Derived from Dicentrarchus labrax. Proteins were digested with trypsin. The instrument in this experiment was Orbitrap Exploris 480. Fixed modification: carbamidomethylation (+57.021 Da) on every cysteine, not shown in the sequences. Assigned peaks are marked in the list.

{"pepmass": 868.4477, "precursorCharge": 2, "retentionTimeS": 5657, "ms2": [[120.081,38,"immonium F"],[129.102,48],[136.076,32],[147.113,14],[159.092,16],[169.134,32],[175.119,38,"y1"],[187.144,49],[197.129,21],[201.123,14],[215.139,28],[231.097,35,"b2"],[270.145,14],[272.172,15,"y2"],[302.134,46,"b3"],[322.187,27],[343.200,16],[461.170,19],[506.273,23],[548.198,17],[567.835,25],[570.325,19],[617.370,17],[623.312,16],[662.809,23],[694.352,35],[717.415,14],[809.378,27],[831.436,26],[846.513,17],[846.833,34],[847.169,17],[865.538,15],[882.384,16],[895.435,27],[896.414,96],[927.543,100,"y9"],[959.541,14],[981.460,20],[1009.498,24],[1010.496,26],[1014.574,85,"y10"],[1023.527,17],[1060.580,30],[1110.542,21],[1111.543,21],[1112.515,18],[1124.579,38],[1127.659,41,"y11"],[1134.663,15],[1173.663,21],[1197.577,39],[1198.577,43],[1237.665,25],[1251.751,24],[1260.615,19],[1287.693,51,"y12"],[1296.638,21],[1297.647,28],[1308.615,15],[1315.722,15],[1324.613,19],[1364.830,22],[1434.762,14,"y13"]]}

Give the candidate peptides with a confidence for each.
TEAFCLSPLGFGLAPR
Confidence: high

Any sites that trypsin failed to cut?
No missed cleavages.

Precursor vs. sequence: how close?
The calculated m/z comes out at 868.4454, for an error of +2.6 ppm.

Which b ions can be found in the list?
b2 and b3.

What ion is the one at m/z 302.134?
m/z: 302.134 | Ion: b3 | Description: the first 3 residues (TEA), charge 1+